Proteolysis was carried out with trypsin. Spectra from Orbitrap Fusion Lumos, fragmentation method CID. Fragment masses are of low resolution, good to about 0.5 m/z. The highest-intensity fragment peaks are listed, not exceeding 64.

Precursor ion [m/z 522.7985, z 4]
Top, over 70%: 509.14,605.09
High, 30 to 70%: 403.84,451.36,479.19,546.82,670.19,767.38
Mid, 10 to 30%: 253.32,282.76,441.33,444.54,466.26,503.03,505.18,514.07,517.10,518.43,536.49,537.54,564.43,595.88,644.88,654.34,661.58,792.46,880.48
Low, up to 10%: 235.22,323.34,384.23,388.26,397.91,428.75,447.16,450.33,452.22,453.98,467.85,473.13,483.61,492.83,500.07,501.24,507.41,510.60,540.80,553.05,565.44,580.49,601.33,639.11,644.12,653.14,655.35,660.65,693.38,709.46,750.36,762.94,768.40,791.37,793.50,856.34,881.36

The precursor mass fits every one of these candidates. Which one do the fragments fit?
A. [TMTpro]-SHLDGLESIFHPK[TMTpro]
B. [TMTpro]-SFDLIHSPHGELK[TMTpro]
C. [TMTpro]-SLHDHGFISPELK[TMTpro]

Option: B; peptide: [TMTpro]-SFDLIHSPHGELK[TMTpro]. A count of matched b and y ions gives 7 for A, 25 for B and 11 for C.

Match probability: 99%
Ions assigned: 282.76 y2^2 | 403.84 y8^3 | 444.54 y5^2 | 447.16 b9^3 | 451.36 y1 | 452.22 y1 iso1 | 466.26 b10^3 | 479.19 y10^3 | 492.83 y6^2 | 509.14 b6^2 or b11^3 | 518.43 precursor-H2O^4 | 536.49 y7^2 | 546.82 b12^3 | 564.43 y2 | 565.44 y2 iso1 | 595.88 y8-H2O^2 | 601.33 b8^2 | 605.09 y8^2 | 654.34 b3 | 655.35 b3 iso1 | 661.58 y9^2 | 670.19 b9^2 | 693.38 y3 | 762.94 b11^2 | 767.38 b4 | 768.40 b4 iso1 | 880.48 b5 | 881.36 b5 iso1